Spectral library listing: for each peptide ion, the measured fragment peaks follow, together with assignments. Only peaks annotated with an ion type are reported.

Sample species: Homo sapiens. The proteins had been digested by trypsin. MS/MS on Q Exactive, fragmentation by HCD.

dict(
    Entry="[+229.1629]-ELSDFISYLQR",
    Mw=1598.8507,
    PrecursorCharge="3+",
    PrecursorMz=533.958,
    ms2=[(1003.531,2,"b7-H2O"),(821.425,22,"b5"),(793.430,10,"a5"),(779.442,7,"y6"),(761.434,1,"y6-H2O"),(674.356,100,"b4"),(666.357,51,"y5"),(656.346,3,"b4-H2O"),(649.332,2,"y5-NH3"),(648.348,1,"y5-H2O"),(579.325,12,"y4"),(559.329,7,"b3"),(541.318,3,"b3-H2O"),(531.335,1,"a3"),(472.297,10,"b2"),(444.302,2,"a2"),(416.262,16,"y3"),(399.235,3,"y3-NH3"),(364.185,2,"internal ISY"),(359.213,16,"b1"),(346.176,1,"internal ISY-H2O"),(331.218,3,"a1"),(303.178,7,"y2"),(286.151,8,"y2-NH3"),(277.154,1,"internal YL"),(251.103,8,"internal SY"),(249.160,2,"internal YL-CO"),(242.150,4,"internal LQ"),(230.170,7,"whole tag"),(223.108,15,"internal SY-CO"),(175.119,15,"y1"),(158.092,3,"y1-NH3"),(136.076,10,"imm(Y)"),(120.081,33,"imm(F)")]
)
Reliability: confident

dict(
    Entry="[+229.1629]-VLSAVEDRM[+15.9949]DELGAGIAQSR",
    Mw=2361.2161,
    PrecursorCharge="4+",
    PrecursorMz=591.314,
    ms2=[(943.531,9,"b7"),(872.497,6,"y9"),(828.505,7,"b6"),(759.410,35,"y8"),(702.388,15,"y7"),(699.460,10,"b5"),(631.352,46,"y6"),(600.393,33,"b4"),(582.381,6,"b4-H2O"),(574.330,16,"y5"),(572.396,5,"a4"),(529.355,25,"b3"),(511.344,12,"b3-H2O"),(461.246,100,"y4"),(444.219,7,"y4-NH3"),(442.323,15,"b2"),(390.209,19,"y3"),(373.183,4,"y3-NH3"),(372.199,4,"y3-H2O"),(329.239,21,"b1"),(301.243,12,"a1"),(262.151,12,"y2"),(245.124,8,"y2-NH3"),(230.170,34,"whole tag"),(200.103,6,"internal AQ"),(175.119,16,"y1"),(171.113,6,"internal AV"),(158.092,6,"y1-NH3"),(143.118,14,"internal AV-CO")]
)
Reliability: confident

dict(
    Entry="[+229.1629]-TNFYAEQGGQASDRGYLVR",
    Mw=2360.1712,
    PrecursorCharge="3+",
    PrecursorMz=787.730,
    ms2=[(1083.522,13,"b7"),(1019.523,19,"y9-NH3"),(955.469,23,"b6"),(826.425,22,"b5"),(803.904,16,"y15(2+)"),(782.058,48,"parent-NH3(3+)"),(763.457,14,"y6"),(755.391,53,"b4"),(727.397,17,"a4"),(607.355,17,"y5"),(592.328,52,"b3"),(382.232,51,"y6(2+)"),(331.218,10,"b1"),(230.170,100,"whole tag"),(186.087,7,"internal QG"),(175.119,89,"y1"),(136.076,37,"imm(Y)")]
)
Reliability: confident

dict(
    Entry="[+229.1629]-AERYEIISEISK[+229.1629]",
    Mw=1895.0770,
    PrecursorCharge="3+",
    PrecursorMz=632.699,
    ms2=[(1320.693,10,"b9"),(1292.702,4,"a9"),(991.538,10,"b6"),(905.549,5,"y6"),(861.421,22,"b5-NH3"),(792.469,19,"y5"),(732.387,14,"b4-NH3"),(705.433,5,"y4"),(660.852,25,"b9(2+)"),(596.333,10,"b8(2+)"),(576.391,18,"y3"),(569.324,10,"b3-NH3"),(552.817,4,"b7(2+)"),(496.273,9,"b6(2+)"),(463.307,42,"y2"),(439.731,32,"b5(2+)"),(376.276,42,"y1"),(293.678,5,"b3(2+)"),(230.170,100,"whole tag"),(136.076,16,"imm(Y)")]
)
Reliability: confident

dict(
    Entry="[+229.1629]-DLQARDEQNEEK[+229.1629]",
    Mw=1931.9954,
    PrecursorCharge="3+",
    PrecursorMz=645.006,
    ms2=[(1557.735,6,"b11"),(1120.533,16,"y7"),(1040.525,15,"b7-NH3"),(1005.506,14,"y6"),(911.479,33,"b6-NH3"),(876.466,6,"y5"),(859.430,9,"y5-NH3"),(796.453,16,"b5-NH3"),(794.909,74,"y11(2+)"),(779.372,21,"b11(2+)"),(748.403,32,"y4"),(738.368,7,"y10(2+)"),(731.378,14,"y4-NH3"),(714.849,16,"b10(2+)"),(674.337,7,"y9(2+)"),(657.376,32,"b4"),(650.330,20,"b9(2+)"),(639.333,41,"parent-NH3(3+)"),(634.361,33,"y3"),(629.386,7,"a4"),(616.352,7,"y3-H2O"),(586.341,63,"b3"),(529.278,22,"b7(2+)"),(505.318,55,"y2"),(487.307,7,"y2-H2O"),(464.756,31,"b6(2+)"),(458.281,32,"b2"),(430.285,7,"a2"),(407.243,13,"b5(2+)"),(376.276,63,"y1"),(345.197,72,"b1"),(245.076,6,"internal DE"),(230.170,100,"whole tag")]
)
Reliability: confident